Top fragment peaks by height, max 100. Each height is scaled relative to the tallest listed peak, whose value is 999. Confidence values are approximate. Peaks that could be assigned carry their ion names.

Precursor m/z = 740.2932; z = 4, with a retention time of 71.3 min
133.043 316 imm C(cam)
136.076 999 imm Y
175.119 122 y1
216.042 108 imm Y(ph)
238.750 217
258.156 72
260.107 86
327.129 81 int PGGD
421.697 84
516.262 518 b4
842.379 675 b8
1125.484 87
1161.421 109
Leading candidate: [TMT6plex]-DGGGPGGDYAAM[Oxidation]GAC[Carbamidomethyl]PASEQGY[Phospho]EEMR, 35% or [TMT6plex]-DGGGPGGDY[Phospho]AAM[Oxidation]GAC[Carbamidomethyl]PASEQGYEEMR, 15% or [TMT6plex]-DGGGPGGDY[Phospho]AAMGAC[Carbamidomethyl]PASEQGYEEM[Oxidation]R, 10% or something unlisted, 40%
The doubt is over which residue is modified.
Precursor neutral mass: 2957.144 Da

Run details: Organism: Homo sapiens. The study examines tyrosine kinase signaling networks downstream of HER2 inhibition in HER2-positive breast cancer cells, using a HER2-targeting DARPin, to look for a common adaptive response program. Phosphotyrosine peptides were enriched and quantified label-free by LC-MS. Sample conditions: material: epithelial cells; health: HER2-positive breast cancer; extract: phosphotyrosine immunoprecipitation and IMAC phosphopeptide enrichment. The digesting enzyme was trypsin. The peptide ions were fragmented by HCD; the mass spectrometer was Q Exactive.